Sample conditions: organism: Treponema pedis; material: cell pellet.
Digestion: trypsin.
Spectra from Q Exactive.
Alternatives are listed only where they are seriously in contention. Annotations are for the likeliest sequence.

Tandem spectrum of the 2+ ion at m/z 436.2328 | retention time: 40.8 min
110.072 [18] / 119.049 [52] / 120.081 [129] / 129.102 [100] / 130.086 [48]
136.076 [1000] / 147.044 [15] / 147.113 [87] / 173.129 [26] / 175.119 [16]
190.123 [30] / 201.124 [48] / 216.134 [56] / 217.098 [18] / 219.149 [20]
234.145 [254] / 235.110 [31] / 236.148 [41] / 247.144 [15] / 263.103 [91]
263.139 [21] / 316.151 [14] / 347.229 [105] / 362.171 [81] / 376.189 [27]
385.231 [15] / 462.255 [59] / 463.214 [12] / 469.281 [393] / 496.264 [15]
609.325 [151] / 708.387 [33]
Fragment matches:
147.113: y1
234.145: y2
347.229: y3
462.255: y4
609.325: y5
708.387: y6
263.139: b2
129.102: y1-H2O
130.086: y1-NH3
216.134: y2-H2O
173.129: internal-IS-CO
201.124: internal-IS
219.149: internal-VF-CO
235.110: internal-FD-CO
247.144: internal-VF
263.103: internal-FD
316.151: internal-DIS
362.171: internal-VFD
376.189: internal-FDI
120.081: immonium F
136.076: immonium Y
Candidate: YVFDISK
Chance of being right: 99%
PTMs: none
Matched intensity: 79%
Backbone bonds with an ion: 6 of 6
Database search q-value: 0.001
Protein match: Ferredoxin-like protein (TPE_0917, S5ZZ15)
Location: 119-125
Stretches of unproven order: none